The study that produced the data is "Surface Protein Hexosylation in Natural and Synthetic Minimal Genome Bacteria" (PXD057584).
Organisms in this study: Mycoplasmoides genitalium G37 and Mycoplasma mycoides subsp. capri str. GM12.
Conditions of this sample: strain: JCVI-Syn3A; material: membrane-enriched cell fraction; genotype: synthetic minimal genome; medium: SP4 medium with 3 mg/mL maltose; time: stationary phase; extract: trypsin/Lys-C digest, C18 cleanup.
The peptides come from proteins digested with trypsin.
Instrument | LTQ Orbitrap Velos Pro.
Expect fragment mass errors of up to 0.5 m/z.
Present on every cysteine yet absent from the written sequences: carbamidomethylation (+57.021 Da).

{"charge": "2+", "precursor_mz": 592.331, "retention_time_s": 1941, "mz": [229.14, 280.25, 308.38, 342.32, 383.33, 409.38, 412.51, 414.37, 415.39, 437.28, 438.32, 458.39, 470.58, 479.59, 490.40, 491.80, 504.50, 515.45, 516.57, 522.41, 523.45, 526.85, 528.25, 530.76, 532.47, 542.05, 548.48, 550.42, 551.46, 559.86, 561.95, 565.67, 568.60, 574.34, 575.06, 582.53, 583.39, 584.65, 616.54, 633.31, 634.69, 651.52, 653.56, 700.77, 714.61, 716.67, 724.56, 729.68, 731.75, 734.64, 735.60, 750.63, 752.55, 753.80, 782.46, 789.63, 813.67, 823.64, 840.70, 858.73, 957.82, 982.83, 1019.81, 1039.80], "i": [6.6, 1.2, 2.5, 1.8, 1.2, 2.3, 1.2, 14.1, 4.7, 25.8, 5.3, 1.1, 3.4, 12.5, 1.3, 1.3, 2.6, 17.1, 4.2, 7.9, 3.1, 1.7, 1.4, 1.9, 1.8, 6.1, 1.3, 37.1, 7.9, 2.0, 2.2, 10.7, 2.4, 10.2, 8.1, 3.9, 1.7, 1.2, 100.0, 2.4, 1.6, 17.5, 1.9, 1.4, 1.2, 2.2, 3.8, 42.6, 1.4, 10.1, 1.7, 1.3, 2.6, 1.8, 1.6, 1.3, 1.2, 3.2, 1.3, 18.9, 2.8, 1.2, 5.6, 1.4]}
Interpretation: EPVEITTPVAK (0.99)
Matched intensity: 71%; Bonds covered: 6 of 10; From protein: Uracil phosphoribosyltransferase (upp, Q6MS86); Measured neutral mass: 1182.647 Da; Order taken from the database: E1-P2, P8-K11
Annotated peaks:
- y4, 414.37
- y5, 515.45
- y6, 616.54
- y7, 729.68
- y8, 858.73
- y9, 957.82
- y9 2+, 479.59
- b5, 568.60
- b3-H2O, 308.38
- b4-H2O, 437.28
- b5-H2O, 550.42
- b6-H2O, 651.52
- b7-H2O, 752.55
- b10-H2O, 1019.81
- y4 13C, 415.39
- b4-H2O 13C, 438.32
- y5 13C, 516.57
- b5-H2O 13C, 551.46